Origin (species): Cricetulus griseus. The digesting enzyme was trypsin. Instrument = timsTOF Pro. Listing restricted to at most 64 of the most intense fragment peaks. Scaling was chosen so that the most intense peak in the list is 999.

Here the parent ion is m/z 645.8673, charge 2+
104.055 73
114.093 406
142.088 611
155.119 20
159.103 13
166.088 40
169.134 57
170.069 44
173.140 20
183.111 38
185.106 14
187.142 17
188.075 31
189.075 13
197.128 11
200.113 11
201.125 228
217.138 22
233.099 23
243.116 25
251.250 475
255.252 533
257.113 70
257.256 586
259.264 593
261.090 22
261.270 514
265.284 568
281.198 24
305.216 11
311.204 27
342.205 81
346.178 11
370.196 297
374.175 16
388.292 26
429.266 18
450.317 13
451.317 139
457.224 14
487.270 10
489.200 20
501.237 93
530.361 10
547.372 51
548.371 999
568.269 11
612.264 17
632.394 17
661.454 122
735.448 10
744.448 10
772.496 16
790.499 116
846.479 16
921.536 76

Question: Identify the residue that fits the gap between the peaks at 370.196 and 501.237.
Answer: The observed gap, 131.041, agrees with the residue mass of methionine (M), 131.040.

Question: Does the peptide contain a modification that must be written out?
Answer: Yes. Modification entry: acetylation on the N-terminus and a TMTpro tag on K8.

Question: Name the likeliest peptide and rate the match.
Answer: (+42.01)-VDIMELPK(+304.21) (prob. 0.99)

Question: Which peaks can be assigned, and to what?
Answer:
ion	m/z
y1	451.317
y2	548.371
y3	661.454
y4	790.499
y5	921.536
b1	142.088
b2	257.113
b3	370.196
b4	501.237
y2-H2O	530.361
b5-H2O	612.264
a1	114.093
a3	342.205
internal ME	261.090
internal IME	374.175
internal DIME	489.200
immonium M	104.055
tag ion	305.216

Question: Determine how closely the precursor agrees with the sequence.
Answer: The deviation from the calculated m/z of 645.8686 is -1.9 ppm.